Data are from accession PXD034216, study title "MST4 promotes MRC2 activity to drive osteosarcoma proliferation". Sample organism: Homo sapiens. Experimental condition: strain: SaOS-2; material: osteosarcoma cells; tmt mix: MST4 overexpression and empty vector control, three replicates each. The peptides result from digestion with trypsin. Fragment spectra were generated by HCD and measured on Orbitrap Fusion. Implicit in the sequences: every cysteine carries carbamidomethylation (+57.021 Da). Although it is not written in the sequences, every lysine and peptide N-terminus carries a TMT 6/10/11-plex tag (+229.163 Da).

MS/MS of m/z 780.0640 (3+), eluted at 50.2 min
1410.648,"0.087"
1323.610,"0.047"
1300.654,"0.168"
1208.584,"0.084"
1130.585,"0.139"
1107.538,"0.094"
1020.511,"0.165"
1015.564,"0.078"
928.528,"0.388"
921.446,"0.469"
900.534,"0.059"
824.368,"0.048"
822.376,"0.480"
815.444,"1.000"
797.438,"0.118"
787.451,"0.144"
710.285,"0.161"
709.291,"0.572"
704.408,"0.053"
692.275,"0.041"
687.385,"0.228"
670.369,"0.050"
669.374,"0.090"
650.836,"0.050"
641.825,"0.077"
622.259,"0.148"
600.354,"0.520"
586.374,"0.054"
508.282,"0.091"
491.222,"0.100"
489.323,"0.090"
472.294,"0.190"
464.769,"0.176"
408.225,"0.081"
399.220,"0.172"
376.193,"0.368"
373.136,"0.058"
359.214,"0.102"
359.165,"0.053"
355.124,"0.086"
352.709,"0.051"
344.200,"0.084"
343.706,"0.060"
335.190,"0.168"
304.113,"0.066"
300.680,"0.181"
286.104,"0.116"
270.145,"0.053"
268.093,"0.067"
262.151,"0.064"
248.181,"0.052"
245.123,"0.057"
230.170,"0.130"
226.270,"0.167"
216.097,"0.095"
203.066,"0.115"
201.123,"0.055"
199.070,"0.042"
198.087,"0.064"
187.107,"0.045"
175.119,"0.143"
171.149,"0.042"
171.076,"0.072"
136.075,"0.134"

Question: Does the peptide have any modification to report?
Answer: Negative.

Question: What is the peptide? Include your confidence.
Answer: {"ELQSQISDTSVVLSMDNSR": "99%"}

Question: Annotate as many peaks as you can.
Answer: 175.119 is y1, 262.151 is y2, 376.193 is y3, 491.222 is y4, 622.259 is y5, 709.291 is y6, 822.376 is y7, 921.446 is y8, 1020.511 is y9, 1107.538 is y10, 1208.584 is y11, 1323.610 is y12, 1410.648 is y13, 359.214 is b1, 472.294 is b2, 600.354 is b3, 687.385 is b4, 815.444 is b5, 928.528 is b6, 1015.564 is b7, 1130.585 is b8, 245.123 is y2-NH3, 359.165 is y3-NH3, 669.374 is b4-H2O, 797.438 is b5-H2O, 1300.654 is b10-H2O, 787.451 is a5, 900.534 is a6, 187.107 is internal SV, 198.087 is internal QS-H2O, 201.123 is internal IS, 203.066 is internal SD, 216.097 is internal QS, 286.104 is internal SDT-H2O, 304.113 is internal SDT, 230.170 is cleaved tag

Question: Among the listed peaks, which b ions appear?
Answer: b1, b2, b3, b4, b5, b6, b7 and b8.

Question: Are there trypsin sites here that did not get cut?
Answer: No missed sites.